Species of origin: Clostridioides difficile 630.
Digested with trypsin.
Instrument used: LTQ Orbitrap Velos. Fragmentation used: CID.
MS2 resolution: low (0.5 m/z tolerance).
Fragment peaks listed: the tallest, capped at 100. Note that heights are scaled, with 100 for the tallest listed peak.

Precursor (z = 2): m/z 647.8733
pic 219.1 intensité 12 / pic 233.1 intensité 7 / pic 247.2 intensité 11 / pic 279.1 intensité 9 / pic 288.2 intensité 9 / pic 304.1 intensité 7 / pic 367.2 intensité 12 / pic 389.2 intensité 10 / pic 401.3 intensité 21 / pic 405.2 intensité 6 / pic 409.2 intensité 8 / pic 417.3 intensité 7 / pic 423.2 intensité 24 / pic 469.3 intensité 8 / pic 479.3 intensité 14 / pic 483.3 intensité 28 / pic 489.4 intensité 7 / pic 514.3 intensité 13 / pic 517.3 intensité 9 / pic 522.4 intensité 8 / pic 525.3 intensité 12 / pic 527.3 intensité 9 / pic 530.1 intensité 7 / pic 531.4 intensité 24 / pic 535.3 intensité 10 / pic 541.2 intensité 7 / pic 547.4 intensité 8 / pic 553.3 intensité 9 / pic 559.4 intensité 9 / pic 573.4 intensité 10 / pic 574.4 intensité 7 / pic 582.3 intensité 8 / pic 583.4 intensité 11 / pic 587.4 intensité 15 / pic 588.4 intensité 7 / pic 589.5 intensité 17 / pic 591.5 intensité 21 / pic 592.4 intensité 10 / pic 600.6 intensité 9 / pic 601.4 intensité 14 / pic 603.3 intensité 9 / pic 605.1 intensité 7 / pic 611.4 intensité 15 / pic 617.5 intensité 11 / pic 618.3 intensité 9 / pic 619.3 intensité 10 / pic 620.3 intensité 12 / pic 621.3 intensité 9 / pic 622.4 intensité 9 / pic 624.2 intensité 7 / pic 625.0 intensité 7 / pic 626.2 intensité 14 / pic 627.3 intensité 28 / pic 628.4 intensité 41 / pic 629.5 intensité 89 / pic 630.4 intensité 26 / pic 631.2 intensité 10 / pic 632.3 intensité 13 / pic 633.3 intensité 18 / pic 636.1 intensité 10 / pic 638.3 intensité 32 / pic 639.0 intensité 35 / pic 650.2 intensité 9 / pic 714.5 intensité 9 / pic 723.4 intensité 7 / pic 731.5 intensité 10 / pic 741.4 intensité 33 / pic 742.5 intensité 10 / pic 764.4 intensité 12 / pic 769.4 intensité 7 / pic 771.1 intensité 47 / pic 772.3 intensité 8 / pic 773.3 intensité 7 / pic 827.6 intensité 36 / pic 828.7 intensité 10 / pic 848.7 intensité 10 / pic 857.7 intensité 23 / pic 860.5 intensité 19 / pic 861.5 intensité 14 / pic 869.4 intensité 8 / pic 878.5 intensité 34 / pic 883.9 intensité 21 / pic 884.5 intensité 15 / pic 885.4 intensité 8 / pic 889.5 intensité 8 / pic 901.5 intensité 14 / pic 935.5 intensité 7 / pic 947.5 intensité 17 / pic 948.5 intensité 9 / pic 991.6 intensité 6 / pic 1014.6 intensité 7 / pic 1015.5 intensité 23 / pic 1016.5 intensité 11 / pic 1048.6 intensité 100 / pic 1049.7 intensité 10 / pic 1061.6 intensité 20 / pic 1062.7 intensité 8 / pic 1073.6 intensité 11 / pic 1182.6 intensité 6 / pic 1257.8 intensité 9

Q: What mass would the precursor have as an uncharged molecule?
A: The neutral mass is 1293.732 Da, from (m/z − 1.00728) × 2.

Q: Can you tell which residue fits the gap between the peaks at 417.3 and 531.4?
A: Gap 114.1: asparagine (N), residue mass 114.0.

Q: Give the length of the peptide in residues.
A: 11 residues long.

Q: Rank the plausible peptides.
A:
* FVGLNLEVYIK (99%)

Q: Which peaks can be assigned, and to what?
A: 1048.6 [y9]; 639.0 [parent-H2O++]; 878.5 [y7]; 627.3 [b6-NH3]; 531.4 [b5]; 423.2 [y3]; 860.5 [y7-H2O]; 633.3 [y5-H2O]; 861.5 [y7-H2O M+1]; 514.3 [b5-NH3]; 219.1 [a2]; 764.4 [y6]; 247.2 [b2]; 1049.7 [y9 M+1]; 389.2 [a4]; 522.4 [y4]; 417.3 [b4]; 304.1 [b3]; 991.6 [y8]; 405.2 [y3-H2O]

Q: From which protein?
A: 30S ribosomal protein S1 (rpsA, Q18AI4), residues 156 to 166.

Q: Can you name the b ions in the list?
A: b2, b3, b4 and b5.

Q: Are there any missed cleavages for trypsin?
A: None were missed.

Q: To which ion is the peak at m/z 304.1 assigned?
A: m/z 304.1 represents b3, namely the first 3 residues (FVG), charge 1+.